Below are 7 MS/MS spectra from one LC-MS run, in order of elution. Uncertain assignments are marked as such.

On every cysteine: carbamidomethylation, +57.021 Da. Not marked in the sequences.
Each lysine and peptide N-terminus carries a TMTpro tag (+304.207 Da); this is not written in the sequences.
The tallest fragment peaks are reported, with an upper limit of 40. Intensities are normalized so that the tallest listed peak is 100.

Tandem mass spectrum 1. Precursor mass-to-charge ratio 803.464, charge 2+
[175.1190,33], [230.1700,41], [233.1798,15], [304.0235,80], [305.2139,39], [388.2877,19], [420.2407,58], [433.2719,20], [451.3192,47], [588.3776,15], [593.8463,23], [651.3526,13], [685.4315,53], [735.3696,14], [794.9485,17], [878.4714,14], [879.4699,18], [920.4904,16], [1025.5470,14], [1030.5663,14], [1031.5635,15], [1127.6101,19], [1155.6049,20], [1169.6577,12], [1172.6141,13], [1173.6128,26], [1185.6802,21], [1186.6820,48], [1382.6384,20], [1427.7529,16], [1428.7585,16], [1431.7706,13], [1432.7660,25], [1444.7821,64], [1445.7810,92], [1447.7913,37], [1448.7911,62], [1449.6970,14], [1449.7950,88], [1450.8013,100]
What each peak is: 305.2139 (whole tag) | 420.2407 (b1) | 451.3192 (y1) | 588.3776 (y2) | 685.4315 (y3) | 920.4904 (b5) | 1185.6802 (y7) | 1186.6820 (y7 M+1)
Proposed peptides: {"DVMNRPHK picked at isotope +1": "98%"}
Formula: C57[13C]14H119N17[15N]4O18S; Source protein: Bile acid-CoA:amino acid N-acyltransferase (Baat, Q63276); Species: Rattus norvegicus

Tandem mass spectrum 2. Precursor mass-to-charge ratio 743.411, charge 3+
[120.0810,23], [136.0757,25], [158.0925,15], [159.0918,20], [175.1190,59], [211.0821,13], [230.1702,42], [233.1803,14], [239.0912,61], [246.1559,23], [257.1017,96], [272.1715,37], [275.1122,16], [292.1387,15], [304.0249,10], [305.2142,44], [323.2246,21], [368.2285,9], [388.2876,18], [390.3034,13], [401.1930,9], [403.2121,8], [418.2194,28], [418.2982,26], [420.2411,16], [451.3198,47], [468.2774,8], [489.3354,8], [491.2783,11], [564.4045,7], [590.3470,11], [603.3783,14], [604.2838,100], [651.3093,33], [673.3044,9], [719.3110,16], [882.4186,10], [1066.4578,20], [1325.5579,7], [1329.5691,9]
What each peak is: 120.0810 (imm F) | 158.0925 (y1-NH3) | 175.1190 (y1) | 246.1559 (y2) | 305.2142 (whole tag) | 390.3034 (a1) | 418.2982 (b1) | 489.3354 (b2) | 603.3783 (b3) | 651.3093 (y5)
Proposed peptides: {"LANIGQKEDFEEAR": "85%"}
Formula: C85[13C]14H160N22[15N]4O31; Source protein: Argininosuccinate synthase (Ass1, P09034); Species: Rattus norvegicus

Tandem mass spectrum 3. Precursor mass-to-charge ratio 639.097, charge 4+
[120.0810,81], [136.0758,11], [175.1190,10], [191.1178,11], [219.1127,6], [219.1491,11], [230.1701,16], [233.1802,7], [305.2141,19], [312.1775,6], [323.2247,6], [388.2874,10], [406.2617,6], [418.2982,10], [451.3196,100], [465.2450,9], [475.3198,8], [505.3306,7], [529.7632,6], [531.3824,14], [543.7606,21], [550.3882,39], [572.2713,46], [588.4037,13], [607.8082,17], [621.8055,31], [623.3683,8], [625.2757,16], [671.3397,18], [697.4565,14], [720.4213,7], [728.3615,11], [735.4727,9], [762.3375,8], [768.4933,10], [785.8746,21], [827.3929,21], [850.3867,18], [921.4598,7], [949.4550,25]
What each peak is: 120.0810 (imm F) | 191.1178 (int. AF-CO) | 219.1127 (int. AF) | 305.2141 (whole tag) | 451.3196 (y1) | 465.2450 (b1) | 543.7606 (b6 2+) | 550.3882 (y2) | 572.2713 (b7 2+) | 621.8055 (b8 2+) | 625.2757 (b2) | 671.3397 (b9 2+) | 697.4565 (y3) | 728.3615 (b10 2+) | 768.4933 (y4) | 785.8746 (b11 2+) | 827.3929 (b12-H2O 2+) | 850.3867 (b4) | 921.4598 (a5) | 949.4550 (b5)
Proposed peptides: {"CCPQVHGVVNDTIAFVK picked at isotope +1": "99%"}
Formula: C100[13C]14H184N26[15N]4O31S2; Source protein: Histidine ammonia-lyase (Hal, P21213); Species: Rattus norvegicus

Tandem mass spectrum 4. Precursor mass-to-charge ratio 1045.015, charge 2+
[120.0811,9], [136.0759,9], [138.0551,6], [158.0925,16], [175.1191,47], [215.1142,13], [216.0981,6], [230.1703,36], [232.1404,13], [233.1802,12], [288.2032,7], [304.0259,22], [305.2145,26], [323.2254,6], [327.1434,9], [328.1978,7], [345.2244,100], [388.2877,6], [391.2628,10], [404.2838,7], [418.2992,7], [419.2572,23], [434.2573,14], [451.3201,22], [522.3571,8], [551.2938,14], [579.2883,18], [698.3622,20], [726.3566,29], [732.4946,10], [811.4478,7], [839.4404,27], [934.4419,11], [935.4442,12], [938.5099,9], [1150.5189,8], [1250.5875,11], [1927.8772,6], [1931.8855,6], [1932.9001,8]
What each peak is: 120.0811 (imm F) | 158.0925 (y1-NH3) | 175.1191 (y1) | 215.1142 (y2-NH3) | 216.0981 (int. NT) | 232.1404 (y2) | 305.2145 (whole tag) | 328.1978 (y3-NH3) | 345.2244 (y3) | 391.2628 (a1) | 419.2572 (b1) | 551.2938 (a2) | 579.2883 (b2) | 698.3622 (a3) | 726.3566 (b3) | 811.4478 (a4) | 839.4404 (b4) | 934.4419 (y9) | 935.4442 (y9 M+1) | 938.5099 (b5) | 1150.5189 (y11)
Proposed peptides: {"NCFIVSEGANTMDIGR picked at isotope +1": "99%"}
Formula: C81[13C]7H143N23[15N]2O29S2; Source protein: 2-hydroxyacyl-CoA lyase 1 (Hacl1, Q8CHM7); Species: Rattus norvegicus

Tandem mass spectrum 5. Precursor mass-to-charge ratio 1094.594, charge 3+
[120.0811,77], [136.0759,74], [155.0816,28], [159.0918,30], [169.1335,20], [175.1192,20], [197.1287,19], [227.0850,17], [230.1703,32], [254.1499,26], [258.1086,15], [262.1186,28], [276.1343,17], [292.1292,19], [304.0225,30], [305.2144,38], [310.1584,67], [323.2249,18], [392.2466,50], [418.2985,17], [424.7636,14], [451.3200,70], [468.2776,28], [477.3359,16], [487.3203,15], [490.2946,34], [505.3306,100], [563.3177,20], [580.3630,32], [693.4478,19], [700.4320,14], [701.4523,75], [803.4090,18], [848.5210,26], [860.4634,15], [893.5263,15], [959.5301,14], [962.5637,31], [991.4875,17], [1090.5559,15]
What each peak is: 120.0811 (imm F) | 136.0759 (imm Y) | 155.0816 (int. PG) | 169.1335 (int. PV-CO) | 197.1287 (int. PV) | 254.1499 (int. PGV) | 258.1086 (int. QE) | 262.1186 (int. FN) | 276.1343 (int. FQ) | 292.1292 (int. YQ) | 305.2144 (whole tag) | 392.2466 (b1) | 451.3200 (y1) | 477.3359 (a2) | 487.3203 (b2-H2O) | 505.3306 (b2) | 580.3630 (y2) | 693.4478 (y3) | 701.4523 (b4) | 848.5210 (b5) | 893.5263 (y5) | 962.5637 (b6)
Proposed peptides: {"SIPVFNYQLYFQEPGVAEAELEK picked at isotope +2": "90%"}
Formula: C141[13C]14H233N29[15N]4O44; Source protein: Bifunctional epoxide hydrolase 2 (Ephx2, P80299); Species: Rattus norvegicus

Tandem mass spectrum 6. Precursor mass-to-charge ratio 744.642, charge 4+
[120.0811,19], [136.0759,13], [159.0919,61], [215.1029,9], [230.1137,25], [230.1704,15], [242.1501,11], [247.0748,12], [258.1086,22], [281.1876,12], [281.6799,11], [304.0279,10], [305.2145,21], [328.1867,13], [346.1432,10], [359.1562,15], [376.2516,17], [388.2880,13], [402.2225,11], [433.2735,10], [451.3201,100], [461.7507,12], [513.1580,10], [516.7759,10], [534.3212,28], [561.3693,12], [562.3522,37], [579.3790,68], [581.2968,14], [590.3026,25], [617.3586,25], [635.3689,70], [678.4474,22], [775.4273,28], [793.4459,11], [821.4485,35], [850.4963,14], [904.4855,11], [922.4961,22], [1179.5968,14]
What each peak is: 159.0919 (imm W) | 215.1029 (int. VD) | 230.1137 (int. TQ) | 242.1501 (int. IQ) | 258.1086 (int. QE) | 281.6799 (y2-NH3 2+) | 305.2145 (whole tag) | 328.1867 (int. IVD) | 359.1562 (int. TQE) | 376.2516 (b1) | 433.2735 (b2) | 451.3201 (y1) | 534.3212 (b3) | 561.3693 (y2-H2O) | 562.3522 (y2-NH3) | 579.3790 (y2) | 617.3586 (b4-H2O) | 635.3689 (b4) | 678.4474 (y3) | 821.4485 (b5) | 850.4963 (y5) | 904.4855 (b6-H2O) | 922.4961 (b6) | 1179.5968 (b8)
Proposed peptides: {"AGTTWTQEIVDM(ox)IQNDGDVQK picked at isotope +2": "85%"}
Formula: C115[13C]14H207N29[15N]4O44S

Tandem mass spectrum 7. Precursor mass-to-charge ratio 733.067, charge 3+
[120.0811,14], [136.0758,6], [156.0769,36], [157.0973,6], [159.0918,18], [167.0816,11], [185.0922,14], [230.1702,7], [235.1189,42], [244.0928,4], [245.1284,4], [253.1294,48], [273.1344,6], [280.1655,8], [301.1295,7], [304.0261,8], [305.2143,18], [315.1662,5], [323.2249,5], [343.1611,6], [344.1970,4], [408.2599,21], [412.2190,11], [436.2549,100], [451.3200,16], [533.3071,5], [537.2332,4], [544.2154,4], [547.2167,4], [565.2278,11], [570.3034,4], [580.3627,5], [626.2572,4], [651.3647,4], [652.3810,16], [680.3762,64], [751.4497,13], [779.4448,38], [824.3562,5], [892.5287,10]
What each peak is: 120.0811 (imm F) | 156.0769 (y1) | 157.0973 (int. PS-CO) | 159.0918 (imm W) | 167.0816 (int. PS-H2O) | 185.0922 (int. PS) | 235.1189 (y2-H2O) | 244.0928 (int. GGE) | 245.1284 (int. PF) | 253.1294 (y2) | 273.1344 (int. NW-CO) | 301.1295 (int. NW) | 305.2143 (whole tag) | 315.1662 (int. SIN) | 343.1611 (int. GGEV) | 344.1970 (int. PFV) | 408.2599 (a1) | 412.2190 (int. PSIN) | 436.2549 (b1) | 533.3071 (b2) | 652.3810 (a3) | 680.3762 (b3) | 751.4497 (a4) | 779.4448 (b4) | 892.5287 (b5)
Proposed peptides: {"MPFVIPSINWGGEVIPH": "70%"}

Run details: Sample source (organism): Rattus norvegicus. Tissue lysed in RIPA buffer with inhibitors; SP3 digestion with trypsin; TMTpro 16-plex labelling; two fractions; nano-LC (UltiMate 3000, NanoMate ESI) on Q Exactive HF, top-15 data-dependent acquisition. Recorded for this sample: strain: Wistar (RjHan:WI), male; material: liver; fraction: 2. Proteins were proteolysed with trypsin. Mass spectrometer Q Exactive HF, fragmentation HCD.